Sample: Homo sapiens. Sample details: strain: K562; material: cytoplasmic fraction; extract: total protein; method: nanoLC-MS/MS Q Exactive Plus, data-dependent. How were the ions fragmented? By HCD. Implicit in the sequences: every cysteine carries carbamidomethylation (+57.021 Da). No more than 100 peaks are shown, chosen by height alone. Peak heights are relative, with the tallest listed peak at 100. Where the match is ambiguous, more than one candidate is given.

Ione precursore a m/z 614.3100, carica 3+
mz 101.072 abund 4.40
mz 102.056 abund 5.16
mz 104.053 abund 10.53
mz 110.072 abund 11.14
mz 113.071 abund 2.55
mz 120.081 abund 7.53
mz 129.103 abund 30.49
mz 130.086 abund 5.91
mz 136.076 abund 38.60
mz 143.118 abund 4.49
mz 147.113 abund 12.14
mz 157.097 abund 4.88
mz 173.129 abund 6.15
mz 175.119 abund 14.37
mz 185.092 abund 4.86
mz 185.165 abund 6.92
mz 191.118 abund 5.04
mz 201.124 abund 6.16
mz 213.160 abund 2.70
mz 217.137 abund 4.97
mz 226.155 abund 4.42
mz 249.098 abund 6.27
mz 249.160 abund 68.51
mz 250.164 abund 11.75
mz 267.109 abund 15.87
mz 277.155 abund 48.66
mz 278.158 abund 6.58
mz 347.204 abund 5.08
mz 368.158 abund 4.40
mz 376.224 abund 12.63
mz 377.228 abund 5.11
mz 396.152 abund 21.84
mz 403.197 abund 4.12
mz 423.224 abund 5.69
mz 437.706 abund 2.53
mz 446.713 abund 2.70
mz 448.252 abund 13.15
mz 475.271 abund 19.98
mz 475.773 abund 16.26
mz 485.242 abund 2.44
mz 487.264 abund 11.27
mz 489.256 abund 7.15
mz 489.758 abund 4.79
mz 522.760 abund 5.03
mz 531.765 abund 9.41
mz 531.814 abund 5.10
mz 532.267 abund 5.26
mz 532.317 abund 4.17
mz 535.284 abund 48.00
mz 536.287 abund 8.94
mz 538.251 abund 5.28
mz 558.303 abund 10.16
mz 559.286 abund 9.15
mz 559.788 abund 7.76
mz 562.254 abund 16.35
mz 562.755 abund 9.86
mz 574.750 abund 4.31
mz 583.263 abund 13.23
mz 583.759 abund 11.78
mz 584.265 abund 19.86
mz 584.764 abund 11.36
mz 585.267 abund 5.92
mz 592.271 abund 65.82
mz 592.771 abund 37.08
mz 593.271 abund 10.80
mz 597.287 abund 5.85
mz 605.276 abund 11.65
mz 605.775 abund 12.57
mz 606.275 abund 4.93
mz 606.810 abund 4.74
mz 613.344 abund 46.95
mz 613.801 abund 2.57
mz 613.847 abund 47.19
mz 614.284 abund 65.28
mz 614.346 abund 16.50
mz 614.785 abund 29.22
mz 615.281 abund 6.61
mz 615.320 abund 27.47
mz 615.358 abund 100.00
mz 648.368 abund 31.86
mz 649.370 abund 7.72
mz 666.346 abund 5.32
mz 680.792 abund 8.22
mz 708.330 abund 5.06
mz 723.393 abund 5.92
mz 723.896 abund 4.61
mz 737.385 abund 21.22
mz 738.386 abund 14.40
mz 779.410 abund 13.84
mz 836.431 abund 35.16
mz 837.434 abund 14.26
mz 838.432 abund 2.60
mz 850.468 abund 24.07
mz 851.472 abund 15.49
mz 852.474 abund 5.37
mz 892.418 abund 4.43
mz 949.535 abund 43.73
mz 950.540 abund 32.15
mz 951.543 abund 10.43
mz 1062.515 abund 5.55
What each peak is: {"175.119": "y1 +R", "347.204": "y3 +AT", "448.252": "y4 +T", "535.284": "y5 +S", "648.368": "y6 +L", "779.410": "y7 +M", "836.431": "y8 +G", "723.393": "y14++", "267.109": "b2 +(+42.01)-SH", "396.152": "b3 +E", "708.330": "b6 +PKS", "403.197": "b7++ +P", "892.418": "b8 +S", "446.713": "b8++", "1062.515": "b10 +LG", "531.765": "b10++", "597.287": "b11++ +M", "558.303": "y11-H2O++", "666.346": "y13-NH3++", "249.098": "b2-H2O", "437.706": "b8-H2O++", "522.760": "b10-H2O++", "102.056": "a1", "368.158": "a3", "104.053": "imm. M", "110.072": "imm. H", "532.267": "b10++ isotope", "536.287": "y5 isotope", "649.370": "y6 isotope", "723.896": "y14++ isotope", "837.434": "y8 isotope", "838.432": "y8 2nd isotope"}
Peptide: (+42.01)-SHEPKSPSLGMLSTATR
Confidence: 99%
Also possible: nothing close
Modified residues: acetylation on the N-terminus | Formula: C77H129N23O27S | Calculated mass: 1839.9149 Da | Matched intensity: 23% | Order taken from the database: S1-H2, P4-S6, A15-T16